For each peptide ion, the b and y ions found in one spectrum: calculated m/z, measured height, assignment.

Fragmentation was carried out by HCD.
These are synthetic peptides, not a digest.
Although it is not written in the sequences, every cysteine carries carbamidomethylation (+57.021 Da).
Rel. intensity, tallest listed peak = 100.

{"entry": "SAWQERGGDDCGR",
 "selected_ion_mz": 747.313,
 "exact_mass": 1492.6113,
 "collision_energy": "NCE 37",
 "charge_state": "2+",
 "ions": [[159.076, 7, "b2"], [175.119, 17, "y1"], [232.140, 6, "y2"], [345.156, 8, "b3"], [392.171, 100, "y3"], [446.688, 15, "y8 2+"], [473.214, 2, "b4"], [507.198, 39, "y4"], [511.209, 1, "y9 2+"], [602.257, 2, "b5"], [668.278, 4, "y11 2+"], [679.246, 6, "y6"], [736.268, 34, "y7"], [758.358, 9, "b6"], [872.401, 2, "b8"], [987.428, 40, "b9"], [1102.455, 58, "b10"], [1262.485, 2, "b11"], [1319.507, 6, "b12"]]}

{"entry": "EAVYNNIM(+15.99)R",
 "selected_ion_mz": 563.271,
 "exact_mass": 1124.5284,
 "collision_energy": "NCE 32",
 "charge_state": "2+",
 "ions": [[175.119, 17, "y1"], [201.087, 82, "b2"], [300.155, 18, "b3"], [322.154, 17, "y2"], [413.697, 13, "y6 2+"], [435.238, 15, "y3"], [463.232, 3, "y7 2+"], [549.281, 35, "y4"], [663.324, 89, "y5"], [826.388, 100, "y6"], [925.456, 22, "y7"], [996.493, 2, "y8"]]}

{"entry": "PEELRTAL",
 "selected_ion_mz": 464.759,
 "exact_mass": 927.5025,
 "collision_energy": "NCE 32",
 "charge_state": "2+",
 "ions": [[132.102, 7, "y1"], [203.139, 1, "y2"], [227.103, 18, "b2"], [313.169, 2, "b5 2+"], [356.145, 6, "b3"], [363.693, 4, "b6 2+"], [399.211, 6, "b7 2+"], [460.288, 8, "y4"], [573.372, 30, "y5"], [625.330, 2, "b5"], [702.414, 67, "y6"], [726.378, 2, "b6"], [797.415, 3, "b7"], [831.457, 100, "y7"]]}

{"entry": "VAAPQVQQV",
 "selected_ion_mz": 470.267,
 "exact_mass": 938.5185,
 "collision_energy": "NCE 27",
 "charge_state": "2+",
 "ions": [[118.086, 59, "y1"], [171.113, 100, "b2"], [242.150, 47, "b3"], [246.145, 66, "y2"], [374.203, 25, "y3"], [467.261, 79, "b5"], [473.272, 10, "y4"], [566.330, 58, "b6"], [601.330, 7, "y5"], [694.388, 38, "b7"], [698.383, 71, "y6"], [769.420, 16, "y7"], [822.447, 25, "b8"], [840.457, 6, "y8"]]}

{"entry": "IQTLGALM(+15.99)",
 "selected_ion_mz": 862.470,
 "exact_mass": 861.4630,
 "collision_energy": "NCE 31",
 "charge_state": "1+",
 "ions": [[166.053, 65, "y1"], [242.150, 98, "b2"], [279.137, 100, "y2"], [343.198, 96, "b3"], [350.174, 24, "y3"], [407.196, 52, "y4"], [456.282, 37, "b4"], [584.340, 23, "b6"], [621.328, 24, "y6"]]}

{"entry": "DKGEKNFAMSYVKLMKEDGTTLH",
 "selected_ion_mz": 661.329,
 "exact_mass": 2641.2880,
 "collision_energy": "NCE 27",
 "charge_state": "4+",
 "ions": [[156.077, 100, "y1"], [244.129, 17, "b2"], [430.193, 8, "b4"], [445.722, 17, "b8 2+"], [511.242, 8, "b9 2+"], [528.278, 8, "y5"], [541.280, 8, "y14 3+"], [584.960, 17, "y15 3+"], [636.834, 17, "y11 2+"], [667.338, 8, "b17 3+"], [686.369, 17, "y12 2+"], [705.680, 17, "b18 3+"], [767.900, 17, "y13 2+"], [800.396, 42, "y21 3+"], [811.416, 42, "y14 2+"], [829.747, 8, "b22 3+"], [876.937, 42, "y15 2+"], [912.455, 17, "y16 2+"]]}

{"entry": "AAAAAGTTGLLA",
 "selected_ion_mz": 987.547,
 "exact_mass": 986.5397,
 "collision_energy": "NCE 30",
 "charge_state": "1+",
 "ions": [[143.081, 8, "b2"], [203.139, 13, "y2"], [214.119, 45, "b3"], [285.156, 100, "b4"], [316.223, 6, "y3"], [356.193, 72, "b5"], [413.214, 52, "b6"], [474.292, 12, "y5"], [514.262, 36, "b7"], [575.340, 5, "y6"], [615.310, 18, "b8"], [632.361, 6, "y7"], [672.331, 71, "b9"], [703.398, 15, "y8"], [785.415, 58, "b10"], [898.499, 15, "b11"]]}

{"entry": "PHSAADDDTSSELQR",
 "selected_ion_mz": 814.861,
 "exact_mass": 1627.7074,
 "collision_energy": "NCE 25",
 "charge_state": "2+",
 "ions": [[175.119, 7, "y1"], [235.119, 94, "b2"], [322.151, 10, "b3"], [393.188, 7, "b4"], [416.262, 4, "y3"], [464.225, 11, "b5"], [545.304, 1, "y4"], [579.252, 13, "b6"], [632.336, 2, "y5"], [694.279, 7, "b7"], [719.368, 4, "y6"], [766.335, 66, "y14 2+"], [809.306, 12, "b8"], [820.416, 18, "y7"], [935.443, 14, "y8"], [1050.470, 19, "y9"], [1165.497, 25, "y10"], [1213.460, 2, "b12"], [1236.534, 20, "y11"], [1307.571, 22, "y12"], [1394.603, 100, "y13"], [1454.603, 2, "b14"]]}

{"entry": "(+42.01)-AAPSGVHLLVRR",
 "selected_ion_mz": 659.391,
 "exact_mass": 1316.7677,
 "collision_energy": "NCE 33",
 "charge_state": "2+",
 "ions": [[175.119, 100, "y1"], [185.092, 17, "b2"], [282.145, 7, "b3"], [331.220, 3, "y2"], [369.177, 3, "b4"], [397.261, 15, "y6 2+"], [426.198, 4, "b5"], [430.288, 3, "y3"], [446.796, 3, "y7 2+"], [475.306, 10, "y8 2+"], [518.822, 3, "y9 2+"], [543.373, 5, "y4"], [567.349, 80, "y10 2+"], [602.867, 22, "y11 2+"], [656.457, 6, "y5"], [662.326, 15, "b7"], [775.410, 9, "b8"], [793.516, 9, "y6"], [888.494, 7, "b9"], [949.605, 3, "y8"], [987.562, 4, "b10"], [1036.637, 5, "y9"], [1133.690, 6, "y10"], [1143.663, 13, "b11"]]}

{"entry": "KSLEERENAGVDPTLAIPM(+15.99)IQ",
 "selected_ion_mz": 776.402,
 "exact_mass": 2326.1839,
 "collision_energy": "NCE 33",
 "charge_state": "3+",
 "ions": [[147.076, 89, "y1"], [216.134, 3, "b2"], [260.160, 35, "y2"], [329.218, 3, "b3"], [407.196, 8, "y3"], [458.261, 2, "b4"], [504.249, 100, "y4"], [529.267, 3, "b9 2+"], [617.333, 5, "y5"], [664.826, 49, "b12 2+"], [713.352, 10, "b13 2+"], [763.876, 29, "b14 2+"], [820.418, 28, "b15 2+"], [855.936, 59, "b16 2+"], [912.479, 18, "b17 2+"], [1034.523, 4, "b19 2+"], [1057.527, 4, "b9"], [1114.549, 3, "b10"], [1213.617, 7, "b11"], [1328.644, 18, "b12"]]}

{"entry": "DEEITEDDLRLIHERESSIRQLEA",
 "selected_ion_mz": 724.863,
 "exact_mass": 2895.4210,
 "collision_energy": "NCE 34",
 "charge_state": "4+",
 "ions": [[245.077, 67, "b2"], [374.119, 35, "b3"], [487.203, 1, "b4"], [594.820, 5, "y10 2+"], [613.006, 1, "y15 3+"], [650.701, 40, "y16 3+"], [659.341, 2, "y11 2+"], [689.043, 12, "y17 3+"], [727.385, 12, "y18 3+"], [727.871, 4, "y12 2+"], [770.400, 16, "y19 3+"], [784.413, 2, "y13 2+"], [804.082, 100, "y20 3+"], [840.955, 2, "y14 2+"], [841.777, 54, "y21 3+"], [884.791, 51, "y22 3+"], [903.489, 2, "y8"], [1032.532, 2, "y9"]]}

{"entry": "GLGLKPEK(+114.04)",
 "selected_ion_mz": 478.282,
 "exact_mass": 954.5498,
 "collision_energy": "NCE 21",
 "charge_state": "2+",
 "ions": [[171.113, 28, "b2"], [228.134, 11, "b3"], [261.156, 18, "y1"], [341.218, 13, "b4"], [364.719, 2, "y5 2+"], [393.229, 22, "y6 2+"], [449.771, 49, "y7 2+"], [487.251, 20, "y3"], [615.346, 28, "y4"], [695.409, 18, "b7"], [728.430, 14, "y5"], [785.452, 100, "y6"]]}